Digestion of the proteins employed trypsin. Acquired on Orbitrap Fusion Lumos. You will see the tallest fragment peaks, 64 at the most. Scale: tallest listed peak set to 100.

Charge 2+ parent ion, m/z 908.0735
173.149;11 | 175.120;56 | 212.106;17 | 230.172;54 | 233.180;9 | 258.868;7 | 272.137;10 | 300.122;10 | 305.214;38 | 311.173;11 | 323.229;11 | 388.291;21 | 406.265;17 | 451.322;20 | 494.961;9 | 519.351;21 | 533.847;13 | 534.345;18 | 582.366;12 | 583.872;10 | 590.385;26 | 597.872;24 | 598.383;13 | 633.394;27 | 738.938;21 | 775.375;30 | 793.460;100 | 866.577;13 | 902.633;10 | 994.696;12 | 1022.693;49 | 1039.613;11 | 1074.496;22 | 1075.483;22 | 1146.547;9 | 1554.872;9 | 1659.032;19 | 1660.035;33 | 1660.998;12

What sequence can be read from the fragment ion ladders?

For precursor m/z 908.0735 and charge 2+: neutral mass 1814.132 Da.

In the y series, reading runs from the C-terminus and begins at water plus a proton (19.018):
y1 451.322: +432.304 = K(+304.21)
y2 582.366: +131.044 = M
y4 793.460: +211.094 = a gap that may be N + P (this step gives no order)
Delta mass, final y ion to intact peptide (MH+): 1021.68 = a gap (residues unknown)

Stepping through the b ions from the N-terminus, beginning from a proton (1.007):
b1 406.265: +405.258 = T with the terminal +304.21
b2 519.351: +113.086 = L/I
b3 590.385: +71.034 = A
b4 1022.693: +432.308 = K(+304.21)

Sequence with mass gaps: (+304.21)-TLAK(+304.21)[211.094]MK(+304.21). L stands for leucine or isoleucine, which have the same mass.

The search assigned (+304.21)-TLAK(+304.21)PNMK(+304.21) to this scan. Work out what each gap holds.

PN weighs 211.096, for the gap of 211.094.
Calculated mass 1814.127 Da; observed 1814.132 Da.

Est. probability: 99%
What each peak is: 451.32: y1, 582.37: y2, 793.46: y4, 406.27: b1, 519.35: b2, 590.39: b3, 1022.69: b4, 994.70: a4, 305.21: cleaved tag